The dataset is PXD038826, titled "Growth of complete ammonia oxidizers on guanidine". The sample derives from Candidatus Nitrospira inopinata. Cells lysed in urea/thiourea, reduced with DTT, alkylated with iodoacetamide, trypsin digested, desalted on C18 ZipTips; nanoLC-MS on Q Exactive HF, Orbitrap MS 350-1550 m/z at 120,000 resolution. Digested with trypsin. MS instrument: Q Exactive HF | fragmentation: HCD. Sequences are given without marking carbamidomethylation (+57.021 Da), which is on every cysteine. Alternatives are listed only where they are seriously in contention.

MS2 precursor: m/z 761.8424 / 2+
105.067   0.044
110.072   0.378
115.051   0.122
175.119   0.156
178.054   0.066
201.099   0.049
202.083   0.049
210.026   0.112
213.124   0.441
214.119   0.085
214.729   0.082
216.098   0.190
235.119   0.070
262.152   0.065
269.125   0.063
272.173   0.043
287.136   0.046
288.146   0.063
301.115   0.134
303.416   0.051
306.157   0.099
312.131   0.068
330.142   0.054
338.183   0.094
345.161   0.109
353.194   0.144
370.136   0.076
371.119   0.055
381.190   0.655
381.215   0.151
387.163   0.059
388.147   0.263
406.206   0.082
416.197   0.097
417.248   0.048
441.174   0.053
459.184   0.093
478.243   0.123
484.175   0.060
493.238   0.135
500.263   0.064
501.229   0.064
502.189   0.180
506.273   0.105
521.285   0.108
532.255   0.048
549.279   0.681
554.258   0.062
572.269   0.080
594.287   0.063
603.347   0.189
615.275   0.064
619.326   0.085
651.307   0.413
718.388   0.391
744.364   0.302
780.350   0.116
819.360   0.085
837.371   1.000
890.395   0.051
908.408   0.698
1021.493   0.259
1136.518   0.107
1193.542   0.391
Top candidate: (+43.01)-ASQGDLAGEGTSGSSR
P(correct): 0.80
Observed mass: 1521.670 Da
Matched peaks: y1 at 175.119, y2 at 262.152, y4 at 406.206, y5 at 493.238, y6 at 594.287, y7 at 651.307, y8 at 780.350, y9 at 837.371, y10 at 908.408, y11 at 1021.493, y12 at 1136.518, y13 at 1193.542, b1 at 115.051, b2 at 202.083, b3 at 330.142, b4 at 387.163, b5 at 502.189, b6 at 615.275, y9-H2O at 819.360, y10-H2O at 890.395, b3-H2O at 312.131, b4-NH3 at 370.136, b5-H2O at 484.175, int(SQ) at 216.098, int(QGD) at 301.115, int(SQGD) at 388.147